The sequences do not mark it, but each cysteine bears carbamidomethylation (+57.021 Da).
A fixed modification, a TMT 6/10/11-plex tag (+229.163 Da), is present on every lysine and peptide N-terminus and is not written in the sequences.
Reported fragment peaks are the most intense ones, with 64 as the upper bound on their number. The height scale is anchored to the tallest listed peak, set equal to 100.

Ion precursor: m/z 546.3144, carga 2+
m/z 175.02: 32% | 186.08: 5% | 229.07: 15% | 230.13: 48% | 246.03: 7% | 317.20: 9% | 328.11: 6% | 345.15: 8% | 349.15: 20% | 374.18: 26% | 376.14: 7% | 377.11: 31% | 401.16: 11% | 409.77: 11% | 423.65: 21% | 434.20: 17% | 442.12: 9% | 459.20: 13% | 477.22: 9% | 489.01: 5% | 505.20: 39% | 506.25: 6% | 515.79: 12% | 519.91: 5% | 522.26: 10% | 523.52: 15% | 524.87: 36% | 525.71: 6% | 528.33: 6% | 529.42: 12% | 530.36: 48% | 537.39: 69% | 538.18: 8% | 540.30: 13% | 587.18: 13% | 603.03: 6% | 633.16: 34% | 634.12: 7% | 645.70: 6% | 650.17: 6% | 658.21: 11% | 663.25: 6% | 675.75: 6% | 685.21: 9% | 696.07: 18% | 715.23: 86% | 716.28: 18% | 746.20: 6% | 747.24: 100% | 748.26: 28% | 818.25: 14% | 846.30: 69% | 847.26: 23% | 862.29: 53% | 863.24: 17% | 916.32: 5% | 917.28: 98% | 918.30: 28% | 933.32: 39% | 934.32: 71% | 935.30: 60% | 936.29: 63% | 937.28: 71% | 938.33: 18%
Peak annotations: 175.02 y1 | 246.03 y2 | 345.15 y3 | 459.20 y4 | 230.13 y4^2 | 587.18 y5 | 658.21 y6 | 715.23 y7 | 377.11 b1 | 434.20 b2 | 505.20 b3 | 633.16 b4 | 747.24 b5 | 846.30 b6 | 917.28 b7 | 229.07 y2-17 | 328.11 y3-17 | 442.12 y4-17 | 349.15 a1 | 477.22 a3 | 537.39 precursor-18^2 | 506.25 b3+i | 634.12 b4+i | 716.28 y7+i | 748.26 b5+i | 847.26 b6+i | 918.30 b7+i
Proposed sequence: FGAQNVAR
Certainty: very high, 99%
PTMs: only the fixed ones | Bond coverage: 7 of 7 | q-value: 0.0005 | Protein: Telomeric repeat-binding factor 2-interacting protein 1 (TERF2IP, Q9NYB0) | Precursor neutral mass: 1090.614 Da | Stretches of unproven order: none

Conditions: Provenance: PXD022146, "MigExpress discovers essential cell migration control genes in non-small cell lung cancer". The sample was prepared from Homo sapiens. Enzyme used for proteolysis: trypsin. Fragment spectra were generated by CID and measured on Orbitrap Fusion Lumos. Fragments were measured at unit resolution, so match them within 0.5 m/z.